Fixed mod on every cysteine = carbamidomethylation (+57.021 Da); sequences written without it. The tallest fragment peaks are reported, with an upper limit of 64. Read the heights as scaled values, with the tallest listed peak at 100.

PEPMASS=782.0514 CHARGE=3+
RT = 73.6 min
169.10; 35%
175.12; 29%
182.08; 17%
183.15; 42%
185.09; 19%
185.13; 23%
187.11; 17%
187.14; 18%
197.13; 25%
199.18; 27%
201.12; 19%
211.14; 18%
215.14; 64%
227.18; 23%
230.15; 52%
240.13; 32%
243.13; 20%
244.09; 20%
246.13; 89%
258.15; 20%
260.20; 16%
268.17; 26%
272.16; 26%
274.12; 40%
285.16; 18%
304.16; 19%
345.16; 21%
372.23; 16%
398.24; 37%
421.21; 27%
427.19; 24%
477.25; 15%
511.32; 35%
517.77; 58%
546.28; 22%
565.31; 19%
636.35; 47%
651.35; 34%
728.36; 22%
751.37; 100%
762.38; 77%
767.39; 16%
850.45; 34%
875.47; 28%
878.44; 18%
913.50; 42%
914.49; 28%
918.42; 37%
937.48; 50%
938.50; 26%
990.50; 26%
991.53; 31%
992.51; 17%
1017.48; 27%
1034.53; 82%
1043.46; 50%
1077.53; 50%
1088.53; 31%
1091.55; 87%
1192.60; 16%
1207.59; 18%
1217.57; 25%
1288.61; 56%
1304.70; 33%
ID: ALTGQQEGEEPLGPSVDAYNLR
Match probability: 99%
PTMs: none
Formula: C100H158N28O37
Error: -0.8 ppm
Intensity explained: 33%
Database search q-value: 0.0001
Protein match: Uncharacterized protein (GL50803_0015834, A8BRK1)
Location: 64-85
Protein's organism: Giardia intestinalis
Neutral mass: 2343.132 Da
Residues the ladder does not order: A1-L2, T3-E7, G8-E10, P11-L12, Y19-L21
Peak identities:
m/z 175.12: y(1)
m/z 565.31: y(4)
m/z 636.35: y(5)
m/z 751.37: y(6)
m/z 850.45: y(7)
m/z 937.48: y(8)
m/z 1034.53: y(9)
m/z 517.77: y(9)++
m/z 1091.55: y(10)
m/z 546.28: y(10)++
m/z 651.35: y(12)++
m/z 185.13: b(2)
m/z 728.36: b(7)
m/z 1043.46: b(10)
m/z 268.17: b(3)-H2O
m/z 272.16: int. LTG

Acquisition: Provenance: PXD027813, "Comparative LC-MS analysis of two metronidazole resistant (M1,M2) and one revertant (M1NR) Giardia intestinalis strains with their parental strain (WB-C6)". The analysed material came from Giardia lamblia ATCC 50803. Sample conditions: material: trophozoite cells; medium: TYI-S-33; strain: WB-C6; genotype: parental, metronidazole sensitive. Enzyme used for proteolysis: trypsin. MS instrument: Q Exactive Plus | fragmentation: HCD.